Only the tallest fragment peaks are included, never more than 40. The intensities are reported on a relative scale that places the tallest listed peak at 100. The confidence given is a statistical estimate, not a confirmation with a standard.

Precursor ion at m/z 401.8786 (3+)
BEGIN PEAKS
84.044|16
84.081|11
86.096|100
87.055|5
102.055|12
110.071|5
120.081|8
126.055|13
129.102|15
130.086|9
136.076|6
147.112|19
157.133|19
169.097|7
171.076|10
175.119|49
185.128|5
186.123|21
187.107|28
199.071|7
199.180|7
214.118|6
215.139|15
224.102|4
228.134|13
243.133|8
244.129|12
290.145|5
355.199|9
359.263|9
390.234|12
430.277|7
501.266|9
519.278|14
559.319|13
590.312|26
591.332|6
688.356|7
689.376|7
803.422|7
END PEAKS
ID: ESAINVAEGK(+58.01)K
Probability: 75%
Competing matches: nothing close
Precursor neutral mass: 1202.614 Da
Annotation:
84.04  Imm-E-H2O
84.08  Imm-K-NH3
86.10  Imm-L/I
87.06  Imm-N
102.06  a1
129.10  y1-H2O
130.09  y1-NH3
147.11  y1
157.13  internal AI-CO
185.13  internal AI
186.12  internal NV-CO
187.11  y3-NH3 2+
199.07  b2-H2O
214.12  internal NV
228.13  internal IN
244.13  internal GK(+58.01)
390.23  y3
501.27  y4-H2O
519.28  y4
590.31  y5
689.38  y6
803.42  y7

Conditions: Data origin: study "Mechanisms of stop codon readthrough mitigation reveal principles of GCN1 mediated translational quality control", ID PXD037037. Species in the dataset: Caenorhabditis elegans and Homo sapiens. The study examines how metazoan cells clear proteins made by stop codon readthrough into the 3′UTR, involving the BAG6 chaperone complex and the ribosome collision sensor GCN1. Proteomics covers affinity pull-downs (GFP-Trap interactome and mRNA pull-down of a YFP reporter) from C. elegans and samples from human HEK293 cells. Digestion of the proteins employed trypsin. Tandem mass spectra were obtained on Q Exactive HF by means of HCD fragmentation.